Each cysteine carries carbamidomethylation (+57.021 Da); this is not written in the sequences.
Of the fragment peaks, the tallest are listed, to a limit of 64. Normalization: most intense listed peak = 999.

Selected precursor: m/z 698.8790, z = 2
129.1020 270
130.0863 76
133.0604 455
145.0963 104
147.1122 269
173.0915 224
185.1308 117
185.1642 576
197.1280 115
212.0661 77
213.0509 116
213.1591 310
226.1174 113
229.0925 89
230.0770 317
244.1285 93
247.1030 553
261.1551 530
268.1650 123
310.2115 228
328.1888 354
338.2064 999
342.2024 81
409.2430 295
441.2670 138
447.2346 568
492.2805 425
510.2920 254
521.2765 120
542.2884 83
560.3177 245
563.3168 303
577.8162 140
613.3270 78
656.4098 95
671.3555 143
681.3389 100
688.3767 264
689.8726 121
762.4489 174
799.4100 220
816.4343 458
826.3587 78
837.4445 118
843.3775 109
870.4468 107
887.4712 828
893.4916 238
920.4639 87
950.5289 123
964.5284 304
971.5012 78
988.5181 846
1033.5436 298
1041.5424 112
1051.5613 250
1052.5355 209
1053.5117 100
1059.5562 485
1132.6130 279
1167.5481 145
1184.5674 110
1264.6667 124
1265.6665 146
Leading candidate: [Gln->pyro-Glu]-QIIATAQQLWNK, very likely, 90%
Modifications: cyclisation to pyroglutamate on the N-terminus
Chemical formula: C64H101N17O18
Theoretical neutral mass: 1395.7510 Da
Intensity explained: 59%
Labelled peaks:
129.1020 270 y1-H2O
130.0863 76 y1-NH3
133.0604 455 ?
145.0963 104 internal AT-CO
147.1122 269 y1
173.0915 224 internal AT
185.1308 117 ?
185.1642 576 ?
197.1280 115 a2
212.0661 77 ?
213.0509 116 ?
213.1591 310 ?
226.1174 113 ?
229.0925 89 ?
230.0770 317 ?
244.1285 93 y2-NH3
247.1030 553 ?
261.1551 530 y2
268.1650 123 ?
310.2115 228 a3
328.1888 354 ?
338.2064 999 b3
342.2024 81 ?
409.2430 295 b4
441.2670 138 ?
447.2346 568 y3
492.2805 425 b5-H2O
510.2920 254 b5
521.2765 120 y9-H2O++
542.2884 83 ?
560.3177 245 y4
563.3168 303 b6-H2O
577.8162 140 y10-H2O++
613.3270 78 ?
656.4098 95 ?
671.3555 143 y5-NH3
681.3389 100 ?
688.3767 264 y5
689.8726 121 parent-H2O++
762.4489 174 ?
799.4100 220 y6-NH3
816.4343 458 y6
826.3587 78 ?
837.4445 118 b8
843.3775 109 ?
870.4468 107 y7-NH3
887.4712 828 y7
893.4916 238 ?
920.4639 87 ?
950.5289 123 b9
964.5284 304 ?
971.5012 78 y8-NH3
988.5181 846 y8
1033.5436 298 ?
1041.5424 112 y9-H2O
1051.5613 250 ?
1052.5355 209 ?
1053.5117 100 ?
1059.5562 485 y9
1132.6130 279 ?
1167.5481 145 ?
1184.5674 110 ?
1264.6667 124 ?
1265.6665 146 ?
Apparently also in the isolation window: VLDLIAHMASVNN, 2+, precursor 698.87. Ions: 133.0604 is y1, 213.1591 is b2, 247.1030 is y2, 328.1888 is b3, 441.2670 is b4, 762.4489 is b7, 843.3775 is y8, 893.4916 is b8, 964.5284 is b9, 1051.5613 is b10, 1184.5674 is y11, 1264.6667 is b12

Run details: The proteins had been digested by trypsin. Measured on Orbitrap Exploris 480 (HCD).